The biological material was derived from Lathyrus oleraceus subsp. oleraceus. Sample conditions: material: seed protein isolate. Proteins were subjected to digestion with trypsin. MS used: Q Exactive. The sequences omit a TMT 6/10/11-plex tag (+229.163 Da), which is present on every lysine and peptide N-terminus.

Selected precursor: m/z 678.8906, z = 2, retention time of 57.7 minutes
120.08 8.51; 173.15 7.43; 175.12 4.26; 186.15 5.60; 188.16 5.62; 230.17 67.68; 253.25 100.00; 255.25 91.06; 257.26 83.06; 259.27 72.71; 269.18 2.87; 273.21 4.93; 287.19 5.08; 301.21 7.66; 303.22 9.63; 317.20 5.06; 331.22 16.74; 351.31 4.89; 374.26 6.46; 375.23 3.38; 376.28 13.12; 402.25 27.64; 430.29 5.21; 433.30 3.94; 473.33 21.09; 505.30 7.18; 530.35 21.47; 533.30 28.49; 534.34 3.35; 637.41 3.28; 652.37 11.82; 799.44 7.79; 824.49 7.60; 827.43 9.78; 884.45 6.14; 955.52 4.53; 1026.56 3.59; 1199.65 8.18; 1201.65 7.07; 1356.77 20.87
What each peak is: 376.28 y1, 473.33 y2, 530.35 y3, 824.49 y5, 955.52 y6, 1026.56 y7, 331.22 b1, 402.25 b2, 533.30 b3, 827.43 b5, 884.45 b6, 303.22 a1, 374.26 a2, 505.30 a3, 799.44 a5, 1356.77 prec, 120.08 immonium F, 230.17 whole tag
Potential peptides:
1. TAMFFGPK (0.99)
Elemental formula: C59[13C]8H103N11[15N]2O14S
Calculated monoisotopic mass: 1355.7677 Da
Mass error: -0.8 ppm
Bond coverage: 6 of 7
Source protein: (S)-hydroxynitrile lyase (KIW84_042723, A0A9D4XFZ5)
Residues: 148-155